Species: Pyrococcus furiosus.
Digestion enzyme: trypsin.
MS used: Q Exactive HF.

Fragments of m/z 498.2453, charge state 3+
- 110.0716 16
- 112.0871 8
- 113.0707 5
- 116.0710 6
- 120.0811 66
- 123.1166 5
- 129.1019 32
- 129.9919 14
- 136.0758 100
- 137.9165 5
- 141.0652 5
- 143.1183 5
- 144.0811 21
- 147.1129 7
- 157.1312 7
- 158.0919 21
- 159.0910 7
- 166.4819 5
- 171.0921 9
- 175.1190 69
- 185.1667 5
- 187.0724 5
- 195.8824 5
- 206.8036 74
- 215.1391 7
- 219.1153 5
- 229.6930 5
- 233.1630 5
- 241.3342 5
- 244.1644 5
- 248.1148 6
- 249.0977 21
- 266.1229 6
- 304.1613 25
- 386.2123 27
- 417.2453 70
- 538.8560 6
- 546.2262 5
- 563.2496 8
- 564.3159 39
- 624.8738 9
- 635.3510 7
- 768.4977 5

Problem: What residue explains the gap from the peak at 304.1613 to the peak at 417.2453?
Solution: Between the peaks lies a gap of 113.0840, matching leucine or isoleucine (L/I), for which the residue mass is 113.0841.

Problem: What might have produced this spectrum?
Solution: QHLDSYNAFIER
Estimated confidence: near certain, 99%

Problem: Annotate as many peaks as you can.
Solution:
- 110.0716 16 imm H
- 112.0871 8 imm R-NH3
- 113.0707 5 none
- 116.0710 6 none
- 120.0811 66 imm F
- 123.1166 5 none
- 129.1019 32 none
- 129.9919 14 none
- 136.0758 100 imm Y
- 137.9165 5 none
- 141.0652 5 none
- 143.1183 5 none
- 144.0811 21 none
- 147.1129 7 none
- 157.1312 7 none
- 158.0919 21 y1-NH3
- 159.0910 7 none
- 166.4819 5 none
- 171.0921 9 none
- 175.1190 69 y1
- 185.1667 5 none
- 187.0724 5 none
- 195.8824 5 none
- 206.8036 74 none
- 215.1391 7 none
- 219.1153 5 none
- 229.6930 5 none
- 233.1630 5 none
- 241.3342 5 none
- 244.1644 5 none
- 248.1148 6 b2-H2O
- 249.0977 21 b2-NH3
- 266.1229 6 b2
- 304.1613 25 y2
- 386.2123 27 none
- 417.2453 70 y3
- 538.8560 6 none
- 546.2262 5 none
- 563.2496 8 none
- 564.3159 39 y4
- 624.8738 9 none
- 635.3510 7 y5
- 768.4977 5 none

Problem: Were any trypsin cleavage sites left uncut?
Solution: It has none.

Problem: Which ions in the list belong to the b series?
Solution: b2.

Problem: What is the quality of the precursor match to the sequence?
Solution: With a calculated m/z of 498.2442, the error comes to +2.3 ppm.

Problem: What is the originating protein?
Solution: DNA-directed RNA polymerase subunit beta (PF1564, Q8U0M3), residues 30 to 41.